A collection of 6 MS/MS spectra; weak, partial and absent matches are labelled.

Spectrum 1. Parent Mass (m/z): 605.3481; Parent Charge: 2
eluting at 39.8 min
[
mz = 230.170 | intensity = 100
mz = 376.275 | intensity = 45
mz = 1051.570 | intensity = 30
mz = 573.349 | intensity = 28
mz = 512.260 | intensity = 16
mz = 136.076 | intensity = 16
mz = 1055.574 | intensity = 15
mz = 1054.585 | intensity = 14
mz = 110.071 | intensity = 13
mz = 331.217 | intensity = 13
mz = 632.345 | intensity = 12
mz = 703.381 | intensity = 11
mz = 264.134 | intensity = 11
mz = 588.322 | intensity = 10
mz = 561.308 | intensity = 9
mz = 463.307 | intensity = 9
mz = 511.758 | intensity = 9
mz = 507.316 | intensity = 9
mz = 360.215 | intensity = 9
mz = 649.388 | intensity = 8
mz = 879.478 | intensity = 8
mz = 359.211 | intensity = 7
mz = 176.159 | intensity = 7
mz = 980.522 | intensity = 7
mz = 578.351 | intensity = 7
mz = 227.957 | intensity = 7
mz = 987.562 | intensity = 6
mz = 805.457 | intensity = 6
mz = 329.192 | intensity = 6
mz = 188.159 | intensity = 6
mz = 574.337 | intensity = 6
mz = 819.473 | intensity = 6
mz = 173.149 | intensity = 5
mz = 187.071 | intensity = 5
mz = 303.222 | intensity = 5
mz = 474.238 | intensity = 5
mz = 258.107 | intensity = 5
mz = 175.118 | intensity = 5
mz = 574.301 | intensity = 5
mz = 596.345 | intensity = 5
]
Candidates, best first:
  (tmt)-TTEAAMK(tmt), probability 0.98
Annotation: 230.17 is tag ion; 303.22 is a1; 331.22 is b1; 376.28 is y1; 507.32 is y2; 561.31 is b3; 578.35 is y3; 596.35 is precursor-H2O++; 632.35 is b4; 649.39 is y4; 703.38 is b5; 879.48 is y6

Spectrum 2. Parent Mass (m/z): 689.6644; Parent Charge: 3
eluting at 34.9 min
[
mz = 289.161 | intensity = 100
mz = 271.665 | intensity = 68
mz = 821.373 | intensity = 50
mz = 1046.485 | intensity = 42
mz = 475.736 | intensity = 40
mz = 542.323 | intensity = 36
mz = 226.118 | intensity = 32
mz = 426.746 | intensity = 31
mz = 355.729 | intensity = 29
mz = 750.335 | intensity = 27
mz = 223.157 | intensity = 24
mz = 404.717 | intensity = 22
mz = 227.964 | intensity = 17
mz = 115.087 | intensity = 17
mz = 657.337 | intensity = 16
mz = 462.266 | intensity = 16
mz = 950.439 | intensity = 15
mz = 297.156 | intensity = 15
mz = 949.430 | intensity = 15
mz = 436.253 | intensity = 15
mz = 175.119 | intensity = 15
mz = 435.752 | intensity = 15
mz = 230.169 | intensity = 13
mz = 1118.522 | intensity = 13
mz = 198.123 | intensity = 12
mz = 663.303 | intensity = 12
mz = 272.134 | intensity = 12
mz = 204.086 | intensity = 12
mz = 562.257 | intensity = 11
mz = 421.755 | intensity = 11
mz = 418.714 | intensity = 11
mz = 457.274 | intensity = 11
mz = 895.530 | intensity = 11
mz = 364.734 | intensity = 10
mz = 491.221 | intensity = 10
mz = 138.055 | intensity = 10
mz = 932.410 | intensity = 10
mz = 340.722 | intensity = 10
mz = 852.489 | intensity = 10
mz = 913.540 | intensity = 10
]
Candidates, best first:
  (tmt)-RSS(ph)PVNAPQASTASDNR, probability 0.90
  (tmt)-RS(ph)SPVNAPQASTASDNR, probability 0.10
The fragments leave the site open.
Annotation (best match): 175.12 is y1; 198.12 is internal PQ-CO; 226.12 is internal PQ; 230.17 is tag ion; 271.67 is b3-H3PO4++; 272.13 is y2-NH3; 289.16 is y2; 297.16 is internal APQ; 418.71 is b5++; 426.75 is b6-H3PO4++; 462.27 is b7-H3PO4++; 475.74 is b6++; 491.22 is y4; 542.32 is b3-H3PO4; 562.26 is y5; 663.30 is y6; 750.34 is y7; 821.37 is y8; 852.49 is b6-H3PO4; 932.41 is y9-NH3; 949.43 is y9; 950.44 is y9 isotope; 1046.49 is y10

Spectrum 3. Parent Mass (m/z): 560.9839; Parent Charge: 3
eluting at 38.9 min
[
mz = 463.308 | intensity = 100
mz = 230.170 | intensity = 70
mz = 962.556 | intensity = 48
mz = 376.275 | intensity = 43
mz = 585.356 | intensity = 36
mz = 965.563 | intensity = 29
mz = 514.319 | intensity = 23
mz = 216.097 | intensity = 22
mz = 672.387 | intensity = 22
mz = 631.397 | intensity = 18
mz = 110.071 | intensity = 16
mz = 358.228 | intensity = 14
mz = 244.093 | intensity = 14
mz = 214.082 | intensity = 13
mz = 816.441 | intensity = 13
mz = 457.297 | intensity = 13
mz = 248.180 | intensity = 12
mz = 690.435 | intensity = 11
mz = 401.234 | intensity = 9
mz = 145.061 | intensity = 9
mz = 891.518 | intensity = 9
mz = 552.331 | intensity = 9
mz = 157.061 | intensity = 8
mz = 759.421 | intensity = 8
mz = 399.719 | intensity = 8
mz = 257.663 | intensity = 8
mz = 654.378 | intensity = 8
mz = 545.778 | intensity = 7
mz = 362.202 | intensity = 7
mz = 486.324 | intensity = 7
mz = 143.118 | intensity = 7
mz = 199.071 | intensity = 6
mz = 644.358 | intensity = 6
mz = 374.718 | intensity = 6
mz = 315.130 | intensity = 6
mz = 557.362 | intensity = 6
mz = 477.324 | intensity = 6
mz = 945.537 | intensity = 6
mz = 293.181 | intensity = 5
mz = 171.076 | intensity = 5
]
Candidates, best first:
  (tmt)-QVGASSGSSGAVSK(tmt) isolated at M+1, probability 0.99
Annotation: 145.06 is internal SG; 216.10 is internal GAS; 230.17 is tag ion; 358.23 is b1; 376.28 is y1; 457.30 is b2; 463.31 is y2; 486.32 is a3; 514.32 is b3; 557.36 is a4; 585.36 is b4; 654.38 is b5-H2O; 672.39 is b5; 690.44 is y5; 759.42 is b6; 816.44 is b7

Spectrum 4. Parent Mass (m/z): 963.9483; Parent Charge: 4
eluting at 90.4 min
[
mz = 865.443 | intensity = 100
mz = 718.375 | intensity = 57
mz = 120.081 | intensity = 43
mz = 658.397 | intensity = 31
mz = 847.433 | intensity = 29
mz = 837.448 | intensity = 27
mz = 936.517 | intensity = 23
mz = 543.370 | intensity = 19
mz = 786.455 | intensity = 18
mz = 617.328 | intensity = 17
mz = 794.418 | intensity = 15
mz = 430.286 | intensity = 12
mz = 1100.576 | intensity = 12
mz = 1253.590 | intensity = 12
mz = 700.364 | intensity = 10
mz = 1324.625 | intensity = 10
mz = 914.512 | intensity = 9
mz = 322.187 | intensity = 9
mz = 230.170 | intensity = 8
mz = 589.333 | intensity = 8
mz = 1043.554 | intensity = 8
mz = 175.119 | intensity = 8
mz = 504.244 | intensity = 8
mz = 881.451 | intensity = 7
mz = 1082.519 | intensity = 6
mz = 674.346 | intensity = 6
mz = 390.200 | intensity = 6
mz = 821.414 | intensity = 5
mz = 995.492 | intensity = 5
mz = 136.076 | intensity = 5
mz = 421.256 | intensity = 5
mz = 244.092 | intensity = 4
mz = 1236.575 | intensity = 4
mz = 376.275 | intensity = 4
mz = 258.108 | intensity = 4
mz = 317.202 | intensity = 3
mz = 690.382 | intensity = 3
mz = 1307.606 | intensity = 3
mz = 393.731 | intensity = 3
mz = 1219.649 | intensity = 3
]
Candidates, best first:
  (tmt)-SLLDQQEGFGGGGGGNNSTFDNFAGNSNSPFEVFR, probability 0.99
Annotation: 120.08 is immonium F; 175.12 is y1; 230.17 is tag ion; 244.09 is internal DQ; 258.11 is internal QE; 317.20 is b1; 322.19 is y2; 421.26 is y3; 430.29 is b2; 543.37 is b3; 658.40 is b4; 786.46 is b5; 794.42 is y6; 881.45 is y7; 914.51 is b6; 995.49 is y8; 1043.55 is b7; 1082.52 is y9; 1100.58 is b8; 1253.59 is y11; 1307.61 is y12-NH3; 1324.63 is y12

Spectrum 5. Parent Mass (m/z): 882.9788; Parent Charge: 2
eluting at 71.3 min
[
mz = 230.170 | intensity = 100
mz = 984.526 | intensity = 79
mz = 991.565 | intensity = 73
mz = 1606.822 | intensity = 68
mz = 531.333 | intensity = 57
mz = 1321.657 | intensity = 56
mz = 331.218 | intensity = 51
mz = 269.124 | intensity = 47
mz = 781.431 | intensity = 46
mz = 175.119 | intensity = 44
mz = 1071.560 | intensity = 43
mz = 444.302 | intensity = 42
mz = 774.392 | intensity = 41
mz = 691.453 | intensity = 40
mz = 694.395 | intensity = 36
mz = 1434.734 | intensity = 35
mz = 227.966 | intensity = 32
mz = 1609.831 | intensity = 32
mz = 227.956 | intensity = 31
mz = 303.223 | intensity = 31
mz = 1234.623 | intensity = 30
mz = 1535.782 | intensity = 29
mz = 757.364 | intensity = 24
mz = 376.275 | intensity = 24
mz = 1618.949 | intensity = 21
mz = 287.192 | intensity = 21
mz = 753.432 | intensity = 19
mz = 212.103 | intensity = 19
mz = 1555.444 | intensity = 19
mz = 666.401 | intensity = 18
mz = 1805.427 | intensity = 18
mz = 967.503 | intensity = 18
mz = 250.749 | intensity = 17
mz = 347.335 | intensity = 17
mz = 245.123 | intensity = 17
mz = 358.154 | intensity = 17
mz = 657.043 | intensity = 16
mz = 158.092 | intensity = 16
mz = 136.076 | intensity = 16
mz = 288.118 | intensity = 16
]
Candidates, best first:
  (tmt)-TLSYSPLPNGIMSR, probability 0.99
Annotation: 136.08 is immonium Y; 158.09 is y1-NH3; 175.12 is y1; 212.10 is internal PN; 230.17 is tag ion; 245.12 is y2-NH3; 269.12 is internal PNG; 303.22 is a1; 331.22 is b1; 444.30 is b2; 531.33 is b3; 666.40 is a4; 694.40 is b4; 753.43 is a5; 757.36 is y7-NH3; 774.39 is y7; 781.43 is b5; 967.50 is y9-NH3; 984.53 is y9; 991.57 is b7; 1071.56 is y10; 1234.62 is y11; 1321.66 is y12; 1434.73 is y13

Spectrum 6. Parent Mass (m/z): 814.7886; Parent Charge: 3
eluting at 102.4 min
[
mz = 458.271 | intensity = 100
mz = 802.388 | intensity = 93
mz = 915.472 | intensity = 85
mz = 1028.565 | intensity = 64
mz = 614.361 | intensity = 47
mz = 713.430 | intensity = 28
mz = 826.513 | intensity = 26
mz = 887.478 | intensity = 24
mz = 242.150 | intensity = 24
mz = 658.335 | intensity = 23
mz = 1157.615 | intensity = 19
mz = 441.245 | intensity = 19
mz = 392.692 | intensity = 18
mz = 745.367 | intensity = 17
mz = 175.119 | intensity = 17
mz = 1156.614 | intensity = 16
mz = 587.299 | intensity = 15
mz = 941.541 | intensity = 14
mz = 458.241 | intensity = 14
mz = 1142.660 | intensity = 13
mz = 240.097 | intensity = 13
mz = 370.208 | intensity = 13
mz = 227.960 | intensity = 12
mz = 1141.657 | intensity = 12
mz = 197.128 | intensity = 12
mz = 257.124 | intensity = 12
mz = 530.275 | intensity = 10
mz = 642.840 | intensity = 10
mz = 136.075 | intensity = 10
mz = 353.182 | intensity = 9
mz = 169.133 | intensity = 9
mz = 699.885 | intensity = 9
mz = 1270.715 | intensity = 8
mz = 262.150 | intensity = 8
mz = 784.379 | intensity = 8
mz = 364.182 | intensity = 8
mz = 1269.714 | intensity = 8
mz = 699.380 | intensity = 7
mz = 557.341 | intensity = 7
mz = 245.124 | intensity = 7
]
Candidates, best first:
  (tmt)-ELLQQALMAANLAVMRAPDR isolated at M+2, probability 0.50
  (tmt)-ILETVEDIQERREQVLSR, probability 0.15
Different peptides fit this precursor.
Annotation (best match): 175.12 is y1; 257.12 is internal AAN; 364.18 is y6-H2O++; 370.21 is internal LQQ; 441.25 is internal LQQA; 458.24 is y4; 642.84 is y12++; 713.43 is b4; 745.37 is y6; 915.47 is y8; 1028.57 is y9

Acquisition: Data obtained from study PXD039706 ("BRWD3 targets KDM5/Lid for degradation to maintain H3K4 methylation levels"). The origin of the sample is Drosophila melanogaster. Recorded for this sample: material: embryos; time: 18-24 h after egg laying; extract: anti-HA immunoprecipitation; mixed conditions: BRWD3-HA IP and Oregon-R control IP, 3 replicates each. The protein sample was treated with trypsin for digestion. Peptides were fragmented with HCD and the spectra were recorded on Orbitrap Fusion.